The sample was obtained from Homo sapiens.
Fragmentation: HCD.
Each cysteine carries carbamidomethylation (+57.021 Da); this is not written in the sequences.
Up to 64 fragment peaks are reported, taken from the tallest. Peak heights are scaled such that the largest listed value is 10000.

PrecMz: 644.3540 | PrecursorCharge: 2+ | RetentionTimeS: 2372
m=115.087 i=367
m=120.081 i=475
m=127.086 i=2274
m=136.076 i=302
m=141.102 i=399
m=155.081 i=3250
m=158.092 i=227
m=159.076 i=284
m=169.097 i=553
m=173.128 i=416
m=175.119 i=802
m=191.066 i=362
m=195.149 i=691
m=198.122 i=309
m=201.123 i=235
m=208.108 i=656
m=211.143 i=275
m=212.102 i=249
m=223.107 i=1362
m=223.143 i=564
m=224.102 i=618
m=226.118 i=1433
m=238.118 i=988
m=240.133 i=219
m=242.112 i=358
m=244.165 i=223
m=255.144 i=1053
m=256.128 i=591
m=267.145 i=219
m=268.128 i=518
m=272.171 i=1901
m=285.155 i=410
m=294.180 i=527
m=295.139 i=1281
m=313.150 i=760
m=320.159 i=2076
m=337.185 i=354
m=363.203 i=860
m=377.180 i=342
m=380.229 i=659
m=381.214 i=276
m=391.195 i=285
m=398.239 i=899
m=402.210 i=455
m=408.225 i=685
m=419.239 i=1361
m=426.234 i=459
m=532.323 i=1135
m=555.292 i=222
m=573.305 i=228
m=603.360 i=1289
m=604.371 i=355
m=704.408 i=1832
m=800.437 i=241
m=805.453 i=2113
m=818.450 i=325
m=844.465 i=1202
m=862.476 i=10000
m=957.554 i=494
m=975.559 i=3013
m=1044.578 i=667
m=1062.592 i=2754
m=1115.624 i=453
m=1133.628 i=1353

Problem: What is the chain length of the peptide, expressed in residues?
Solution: Its length is 13 residues.

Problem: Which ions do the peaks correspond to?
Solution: y1 +R 175.119; y2 +P 272.171; y3 +F 419.239; y4 +L 532.323; y5 +A 603.360; y6 +T 704.408; y7 +T 805.453; y8 +G 862.476; y9 +L 975.559; y10 +S 1062.592; y11 +A 1133.628; b2 +GP 155.081; b3 +A 226.118; b4 +S 313.150; b5 +L 426.234; y1-NH3 158.092; y2-NH3 255.144; y3-NH3 402.210; y8-H2O 844.465; y9-H2O 957.554; y10-H2O 1044.578; y11-H2O 1115.624; b3-H2O 208.108; b4-H2O 295.139; b5-H2O 408.225; a2 127.086; a3 198.122; a4 285.155; a5 398.239; internal-PA-CO 141.102; internal-AS 159.076; internal-PA 169.097; internal-SL-CO 173.128; internal-SL 201.123; internal-PAS-H2O 238.118; internal-PAS 256.128; immonium F 120.081

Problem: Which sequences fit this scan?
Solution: GPASLGTTALFPR (99%)